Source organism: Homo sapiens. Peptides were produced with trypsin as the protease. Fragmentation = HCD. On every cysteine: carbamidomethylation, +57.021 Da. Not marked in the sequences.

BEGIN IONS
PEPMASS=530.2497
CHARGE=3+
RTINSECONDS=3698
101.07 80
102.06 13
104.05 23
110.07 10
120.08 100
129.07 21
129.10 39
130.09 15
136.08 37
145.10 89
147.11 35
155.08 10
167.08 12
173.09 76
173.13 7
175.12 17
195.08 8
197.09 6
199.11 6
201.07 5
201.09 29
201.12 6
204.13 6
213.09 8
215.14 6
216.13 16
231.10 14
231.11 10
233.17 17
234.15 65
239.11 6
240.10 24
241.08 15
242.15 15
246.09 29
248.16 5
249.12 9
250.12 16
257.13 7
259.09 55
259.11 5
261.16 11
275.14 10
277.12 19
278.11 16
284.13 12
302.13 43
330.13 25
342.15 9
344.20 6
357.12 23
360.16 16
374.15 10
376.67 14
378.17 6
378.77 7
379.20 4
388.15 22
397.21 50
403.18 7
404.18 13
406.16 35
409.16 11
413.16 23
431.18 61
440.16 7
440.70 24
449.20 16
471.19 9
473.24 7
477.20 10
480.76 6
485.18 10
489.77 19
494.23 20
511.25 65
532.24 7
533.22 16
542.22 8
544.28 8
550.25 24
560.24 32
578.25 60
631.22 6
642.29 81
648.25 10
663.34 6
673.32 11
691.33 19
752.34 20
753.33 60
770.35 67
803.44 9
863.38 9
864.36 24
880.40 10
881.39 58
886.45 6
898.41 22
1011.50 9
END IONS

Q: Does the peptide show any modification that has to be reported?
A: Negative.

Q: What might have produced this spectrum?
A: TAEEFLQQMNYSK
Estimated probability: 0.99

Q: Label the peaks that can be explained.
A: F immonium 120.08, a2 145.10, y5 642.29, Q immonium 101.07, b2 173.09, y6 770.35, y4 511.25, y2 234.15, b4 431.18, b5 578.25, y6-NH3 753.33, y7-NH3 881.39, internal EE 259.09, y3 397.21, b3 302.13, y1-H2O 129.10, Y immonium 136.08, y1 147.11, internal EEF 406.16, b5-H2O 560.24, internal AE 201.09, internal MN 246.09, internal AEE 330.13, a5 550.25, y7-H2O^2+ 440.70, M immonium 104.05, b4-H2O 413.16, y7 898.41, internal EEF-H2O 388.15, y4-NH3 494.23, y6-H2O 752.34, internal EF 277.12, b6 691.33, internal FL-CO 233.17, internal NY-CO 250.12, y2-H2O 216.13, internal NY 278.11, internal EE-H2O 241.08, y1-NH3 130.09, internal LQ 242.15, y6-H2O^2+ 376.67, internal EE-CO 231.10, E immonium 102.06, b3-H2O 284.13, b6-H2O 673.32, internal FL 261.16, internal MNY 409.16, internal QMN 374.15, internal AEEF 477.20, y7-H2O 880.40, b2-H2O 155.08, internal EF-CO 249.12, y8 1011.50, internal QQ 257.13, a4 403.18, a6 663.34, y3^2+ 199.11, internal EF-H2O 259.11, y3-H2O 379.20

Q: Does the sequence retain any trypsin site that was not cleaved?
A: None.

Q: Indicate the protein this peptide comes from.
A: Scinderin (SCIN, Q9Y6U3), residues 312 to 324.

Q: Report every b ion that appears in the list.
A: b2, b3, b4, b5 and b6.